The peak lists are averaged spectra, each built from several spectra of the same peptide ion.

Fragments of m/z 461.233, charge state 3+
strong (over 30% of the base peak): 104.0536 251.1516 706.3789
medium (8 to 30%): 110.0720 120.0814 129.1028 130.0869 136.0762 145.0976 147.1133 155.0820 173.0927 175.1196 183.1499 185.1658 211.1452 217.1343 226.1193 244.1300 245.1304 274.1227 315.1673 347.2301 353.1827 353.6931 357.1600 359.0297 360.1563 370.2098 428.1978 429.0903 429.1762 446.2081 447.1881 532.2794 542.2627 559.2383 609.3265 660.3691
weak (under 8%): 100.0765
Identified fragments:
| m/z | ion |
|---|---|
| 147.1133 | y1 +K |
| 347.2301 | y3 +SI |
| 609.3265 | y5 +FD |
| 706.3789 | y6 +P |
| 353.6931 | y6^2 |
| 173.0927 | b2 +AT |
| 244.1300 | b3 +A |
| 315.1673 | b4 +A |
| 446.2081 | b5 +M |
| 129.1028 | y1-H2O |
| 130.0869 | y1-NH3 |
| 155.0820 | b2-H2O |
| 226.1193 | b3-H2O |
| 428.1978 | b5-H2O |
| 559.2383 | b6-H2O |
| 145.0976 | a2 |
| 217.1343 | internal PF-CO |
| 245.1304 | internal PF |
| 274.1227 | internal AAM |
| 360.1563 | internal PFD |
| 447.1881 | internal PFDS |
| 104.0536 | M immonium |
| 120.0814 | F immonium |
Peptide: ATAAMMVPFDSIK
Probability correct: 0.99
Other candidates: n/a
Mods: none | Chemical formula: C61H100N14O18S2 | Matched intensity: 61% | Cleavages seen: 8 of 12 | From protein: Protein YdgH (ydgH, P76177) | Position in protein: 254-266 | Taxon: Escherichia coli | Order taken from the database: A1-T2, M6-V7, F9-D10, S11-I12

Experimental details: This one is from Escherichia coli. Which fragmentation method? HCD.